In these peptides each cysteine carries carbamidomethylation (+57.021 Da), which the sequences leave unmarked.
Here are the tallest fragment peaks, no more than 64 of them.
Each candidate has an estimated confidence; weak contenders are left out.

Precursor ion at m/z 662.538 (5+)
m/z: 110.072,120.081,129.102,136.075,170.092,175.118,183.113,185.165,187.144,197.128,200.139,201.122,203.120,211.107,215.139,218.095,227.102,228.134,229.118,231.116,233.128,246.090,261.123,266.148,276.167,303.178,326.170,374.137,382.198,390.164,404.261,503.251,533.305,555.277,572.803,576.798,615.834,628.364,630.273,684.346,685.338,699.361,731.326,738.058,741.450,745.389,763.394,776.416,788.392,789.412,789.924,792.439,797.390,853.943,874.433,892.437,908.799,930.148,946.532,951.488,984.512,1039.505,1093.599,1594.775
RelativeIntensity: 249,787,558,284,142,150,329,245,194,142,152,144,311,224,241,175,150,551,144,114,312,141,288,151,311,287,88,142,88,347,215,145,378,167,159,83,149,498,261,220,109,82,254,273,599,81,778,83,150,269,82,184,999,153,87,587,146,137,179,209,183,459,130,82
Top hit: INMVEELEKALGM(ox)KLPETNLFETEETRK
Chance of being right: 0.55
Alternatives: INM(ox)VEELEKALGMKLPETNLFETEETRK, 0.35
Too few site-determining ions to place the modification firmly.
Source protein: Lysine--tRNA ligase (KARS1, Q15046) | Position in protein: 394-421 | Taxon: Homo sapiens
Marked peaks (top candidate): 797.390 -> y13^2+; 120.081 -> F immonium; 763.394 -> y6; 892.437 -> y7; 129.102 -> y1-18; 228.134 -> b2; 1039.505 -> y8; 533.305 -> y4; 211.107 -> b2-17; 684.346 -> y11^2+; 404.261 -> y3; 555.277 -> internal PETNL; 200.139 -> a2; 788.392 -> y13-18^2+; 382.198 -> y6^2+; 874.433 -> y7-18; 576.798 -> y9^2+; 745.389 -> y6-18

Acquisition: The specimen is from Homo sapiens. Proteins were cut into peptides with trypsin. Frag. method: HCD.